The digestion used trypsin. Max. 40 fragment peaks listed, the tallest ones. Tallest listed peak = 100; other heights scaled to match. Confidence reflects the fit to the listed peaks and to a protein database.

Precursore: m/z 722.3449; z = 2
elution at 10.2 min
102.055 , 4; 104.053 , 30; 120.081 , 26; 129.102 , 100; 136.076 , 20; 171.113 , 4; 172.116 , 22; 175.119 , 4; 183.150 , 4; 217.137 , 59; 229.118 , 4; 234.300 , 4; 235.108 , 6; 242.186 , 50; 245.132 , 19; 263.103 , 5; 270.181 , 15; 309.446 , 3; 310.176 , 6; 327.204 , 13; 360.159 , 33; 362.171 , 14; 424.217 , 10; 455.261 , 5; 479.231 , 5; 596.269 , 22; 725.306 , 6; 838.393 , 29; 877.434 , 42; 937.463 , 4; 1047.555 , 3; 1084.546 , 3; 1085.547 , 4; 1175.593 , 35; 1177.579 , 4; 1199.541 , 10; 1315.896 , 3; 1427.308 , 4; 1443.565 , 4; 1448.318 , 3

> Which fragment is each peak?
y_2 +YK 310.176, y_3 +N 424.217, y_5 +GD 596.269, y_6 +E 725.306, y_7 +L 838.393, y_8 +V 937.463, y_10 +DF 1199.541, b_2 +ML 245.132, b_3 +D 360.159, y_1-18 129.102, a_2 217.137, int(LD) 229.118, int(DF-28) 235.108, int(DF) 263.103, int(DFV) 362.171, imm E 102.055, imm M 104.053, imm F 120.081, imm Y 136.076

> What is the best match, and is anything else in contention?
MLDFVLEGDNYK
Est. probability: 99%

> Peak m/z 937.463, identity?
The annotation at m/z 937.463 is y_8, which stands for the last 8 residues (VLEGDNYK), charge 1+.

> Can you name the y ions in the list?
y2, y3, y5, y6, y7, y8 and y10.

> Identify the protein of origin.
L-glutamate gamma-semialdehyde dehydrogenase (F7218_02085, A0A7K1NZN3, Helicobacter pylori), residues 322 to 333; number of other genes with the same peptide: 37.